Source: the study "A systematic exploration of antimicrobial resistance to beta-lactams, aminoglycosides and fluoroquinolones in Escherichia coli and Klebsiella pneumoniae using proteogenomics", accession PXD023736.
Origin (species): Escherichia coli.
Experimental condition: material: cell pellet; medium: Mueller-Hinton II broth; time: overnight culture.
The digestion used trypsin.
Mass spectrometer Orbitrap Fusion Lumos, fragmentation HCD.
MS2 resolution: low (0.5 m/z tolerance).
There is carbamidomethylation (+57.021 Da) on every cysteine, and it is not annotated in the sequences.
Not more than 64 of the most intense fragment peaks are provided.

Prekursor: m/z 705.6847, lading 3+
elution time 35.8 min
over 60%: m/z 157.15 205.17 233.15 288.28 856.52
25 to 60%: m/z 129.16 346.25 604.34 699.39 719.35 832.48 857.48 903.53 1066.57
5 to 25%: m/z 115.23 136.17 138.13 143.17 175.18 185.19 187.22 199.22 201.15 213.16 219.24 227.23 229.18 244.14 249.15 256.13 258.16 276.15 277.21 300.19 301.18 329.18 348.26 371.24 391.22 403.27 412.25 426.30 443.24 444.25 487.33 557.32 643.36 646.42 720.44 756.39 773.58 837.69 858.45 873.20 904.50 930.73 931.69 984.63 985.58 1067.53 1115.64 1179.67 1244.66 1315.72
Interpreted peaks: y1 at 175.18 | y2 at 288.28 | y3 at 403.27 | y5 at 646.42 | y7 at 856.52 | y8 at 984.63 | y9 at 1115.64 | y10 at 1244.66 | y11 at 1315.72 | y13²⁺ at 773.58 | y15²⁺ at 837.69 | y16²⁺ at 873.20 | y17²⁺ at 930.73 | b2 at 143.17 | b3 at 256.13 | b4 at 371.24 | y1-H2O at 157.15 | b12-H2O²⁺ at 557.32 | a2 at 115.23 | a8 at 643.36 | y7+i at 857.48 | y8+i at 985.58
Best match: AALDAGATEAEMKPIQDDIR 99%
Formula: C88H147N25O33S
Calculated monoisotopic mass: 2114.0314 Da
Explained intensity: 35%
Source protein: Cytochrome c-552 (nrfA, P0ABL0)
Residues: 356-375
Protein's organism: Escherichia coli
Order taken from the database: G6-A7, T8-E9, P14-I15, Q16-D17